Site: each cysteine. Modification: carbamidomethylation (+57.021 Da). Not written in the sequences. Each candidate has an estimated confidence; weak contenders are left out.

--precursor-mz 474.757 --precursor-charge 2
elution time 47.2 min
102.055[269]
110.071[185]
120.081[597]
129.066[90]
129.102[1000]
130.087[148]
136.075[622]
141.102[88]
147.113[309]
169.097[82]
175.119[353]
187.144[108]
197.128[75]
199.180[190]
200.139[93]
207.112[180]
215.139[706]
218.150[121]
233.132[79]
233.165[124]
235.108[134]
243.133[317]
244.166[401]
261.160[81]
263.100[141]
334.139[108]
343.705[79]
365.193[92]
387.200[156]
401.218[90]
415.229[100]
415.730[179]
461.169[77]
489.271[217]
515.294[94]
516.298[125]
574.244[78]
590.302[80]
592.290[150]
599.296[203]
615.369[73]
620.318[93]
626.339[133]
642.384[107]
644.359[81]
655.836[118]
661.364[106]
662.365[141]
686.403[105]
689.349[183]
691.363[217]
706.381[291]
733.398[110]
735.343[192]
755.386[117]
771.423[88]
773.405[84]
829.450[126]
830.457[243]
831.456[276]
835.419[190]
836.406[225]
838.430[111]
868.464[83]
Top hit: IETM(ox)TIPK
Conf.: probable, 95%
Other candidates: none close
Modified residues: oxidation on M4
Formula: C41H73N9O14S
Theoretical neutral mass: 947.4998 Da
Intensity explained: 35%
Backbone bonds with an ion: 4 of 7
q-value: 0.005
Measured neutral mass: 947.499 Da
Order not fixed by the main ion series: T3-I6
Peak annotations: 147.11 y1, 244.17 y2, 706.38 y6, 835.42 y7, 243.13 b2, 129.10 y1-18, 130.09 y1-17, 642.38 y6-64, 689.35 y6-17, 771.42 y7-64, 574.24 b5-18, 215.14 a2, 102.06 imm(E)

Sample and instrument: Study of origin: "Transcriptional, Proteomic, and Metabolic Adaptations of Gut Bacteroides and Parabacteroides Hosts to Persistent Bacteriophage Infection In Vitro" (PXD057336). The peptides come from proteins digested with trypsin. Measured on Orbitrap Exploris 480 (HCD).